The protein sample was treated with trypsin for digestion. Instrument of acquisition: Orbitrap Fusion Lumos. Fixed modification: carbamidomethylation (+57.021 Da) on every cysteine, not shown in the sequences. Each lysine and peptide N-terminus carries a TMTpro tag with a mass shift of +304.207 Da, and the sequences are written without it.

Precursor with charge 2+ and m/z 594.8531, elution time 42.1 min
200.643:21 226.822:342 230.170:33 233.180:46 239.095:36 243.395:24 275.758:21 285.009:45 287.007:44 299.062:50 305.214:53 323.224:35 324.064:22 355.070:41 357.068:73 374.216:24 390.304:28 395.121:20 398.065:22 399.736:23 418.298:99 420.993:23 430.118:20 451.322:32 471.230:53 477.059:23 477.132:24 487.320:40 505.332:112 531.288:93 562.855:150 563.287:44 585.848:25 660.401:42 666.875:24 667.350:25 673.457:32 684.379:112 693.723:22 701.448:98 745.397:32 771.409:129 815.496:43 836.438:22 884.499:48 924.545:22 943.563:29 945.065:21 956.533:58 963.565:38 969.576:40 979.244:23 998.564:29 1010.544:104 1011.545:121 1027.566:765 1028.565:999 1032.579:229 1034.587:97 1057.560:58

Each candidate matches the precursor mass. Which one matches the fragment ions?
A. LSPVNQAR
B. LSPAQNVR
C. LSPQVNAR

The answer is A.

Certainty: 0.99
Identified fragments:
771.41 y(7)+
505.33 b(2)+
684.38 y(6)+
418.30 b(1)+
701.45 b(4)+
305.21 whole tag
471.23 y(4)-NH3+
815.50 b(5)+
487.32 b(2)-H2O+
673.46 a(4)+
943.56 b(6)+
390.30 a(1)+
585.85 precursor-H2O++
667.35 y(6)-NH3+
374.22 y(3)+